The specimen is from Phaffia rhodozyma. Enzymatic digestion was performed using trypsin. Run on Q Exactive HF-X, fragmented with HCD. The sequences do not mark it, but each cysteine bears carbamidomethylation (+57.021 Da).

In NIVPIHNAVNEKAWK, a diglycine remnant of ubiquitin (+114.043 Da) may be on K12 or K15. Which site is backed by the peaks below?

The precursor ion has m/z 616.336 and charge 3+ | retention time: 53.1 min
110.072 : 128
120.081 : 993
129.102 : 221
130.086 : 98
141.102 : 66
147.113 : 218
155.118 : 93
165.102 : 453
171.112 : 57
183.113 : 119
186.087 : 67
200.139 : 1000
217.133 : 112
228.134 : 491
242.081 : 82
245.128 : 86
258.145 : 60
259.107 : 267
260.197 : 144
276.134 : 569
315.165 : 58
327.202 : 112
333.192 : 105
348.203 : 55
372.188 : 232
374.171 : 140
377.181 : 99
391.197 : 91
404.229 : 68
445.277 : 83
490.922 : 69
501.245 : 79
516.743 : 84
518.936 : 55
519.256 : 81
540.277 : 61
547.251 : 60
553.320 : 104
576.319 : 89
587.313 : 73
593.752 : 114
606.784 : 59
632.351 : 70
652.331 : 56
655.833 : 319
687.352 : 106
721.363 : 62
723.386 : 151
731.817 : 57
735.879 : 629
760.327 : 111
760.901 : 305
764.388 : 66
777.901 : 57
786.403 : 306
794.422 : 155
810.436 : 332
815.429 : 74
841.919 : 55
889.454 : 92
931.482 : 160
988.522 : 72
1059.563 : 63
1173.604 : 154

ion(s): y1 at 147.113, y2 at 333.192 and y3 at 404.229 | fits: K12 | does not fit: K15. The site turns out to be K12: NIVPIHNAVNEK(gg)AWK.

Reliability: secure
Explained peaks: 200.14 [a2] | 228.13 [b2] | 810.44 [y13++] | 655.83 [y10++] | 760.90 [y12++] | 129.10 [y1-H2O] | 147.11 [y1] | 1173.60 [y9] | 110.07 [imm H] | 327.20 [b3] | 333.19 [y2] | 130.09 [y1-NH3] | 889.45 [y6] | 988.52 [y7] | 632.35 [int PIHNAV] | 404.23 [y3] | 1059.56 [y8] | 348.20 [int PIH]